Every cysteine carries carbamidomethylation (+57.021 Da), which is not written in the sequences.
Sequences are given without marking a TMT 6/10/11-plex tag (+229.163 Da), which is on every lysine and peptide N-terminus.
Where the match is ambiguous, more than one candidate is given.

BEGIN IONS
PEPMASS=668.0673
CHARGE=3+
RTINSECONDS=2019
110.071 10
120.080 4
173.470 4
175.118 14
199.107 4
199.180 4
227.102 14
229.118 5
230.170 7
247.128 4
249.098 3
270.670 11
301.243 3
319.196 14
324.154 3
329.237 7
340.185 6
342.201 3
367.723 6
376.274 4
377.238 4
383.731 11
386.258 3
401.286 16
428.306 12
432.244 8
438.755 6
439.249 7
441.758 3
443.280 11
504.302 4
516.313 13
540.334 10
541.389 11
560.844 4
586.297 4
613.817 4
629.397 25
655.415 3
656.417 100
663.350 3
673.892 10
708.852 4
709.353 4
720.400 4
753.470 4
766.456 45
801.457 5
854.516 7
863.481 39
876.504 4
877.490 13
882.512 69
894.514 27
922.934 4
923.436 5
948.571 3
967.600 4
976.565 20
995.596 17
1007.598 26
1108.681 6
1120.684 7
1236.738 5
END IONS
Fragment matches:
175.12: y1 +R
401.29: y3 +LI
516.31: y4 +D
629.40: y5 +L
766.46: y6 +H
383.73: y6 2+
894.51: y7 +Q
1007.60: y8 +L
504.30: y8 2+
1120.68: y9 +I
560.84: y9 2+
673.89: y11 2+ +PE
329.24: b1 +V
428.31: b2 +V
541.39: b3 +L
656.42: b4 +D
753.47: b5 +P
882.51: b6 +E
995.60: b7 +I
1108.68: b8 +L
1236.74: b9 +Q
801.46: b12 2+ +HLD
876.50: y7-H2O
877.49: y7-NH3
438.76: y7-H2O 2+
439.25: y7-NH3 2+
301.24: a1
854.52: a6
967.60: a7
199.11: internal PE-CO
227.10: internal PE
229.12: internal LD
340.19: internal PEI
342.20: internal LDL
110.07: imm. H
230.17: intact tag
Likeliest peptide: VVLDPEILQHLDLIR 99%
Elemental formula: C89[13C]4H157N22[15N]O25
Theoretical neutral mass: 2001.1826 Da
Mass error: -1.2 ppm
Backbone bonds with an ion: 13 of 14
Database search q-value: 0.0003
Protein match: THO complex subunit 2 (CTHT_0037990, G0S891)
Location: 257-271
Precursor neutral mass: 2001.180 Da

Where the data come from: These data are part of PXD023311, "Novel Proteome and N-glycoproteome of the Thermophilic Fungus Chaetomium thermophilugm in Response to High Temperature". Species: Thermochaetoides thermophila. The study asks how the thermophilic fungus Chaetomium thermophilum adapts to high temperature. Mycelia grown for 3 days at the minimum, optimum and maximum growth temperatures (30, 50 and 55 °C) were compared by TMT-labelled quantitative proteomics and HILIC-enriched N-glycoproteomics. Sample conditions: strain: CGMCC 3.17990; material: mycelium; medium: CCM medium; time: 3 days growth; temperature: 30, 50 and 55 °C mixed in one TMT set; fraction: 11. Cleaved with trypsin. Peptides were fragmented with HCD and the spectra were recorded on Q Exactive Plus.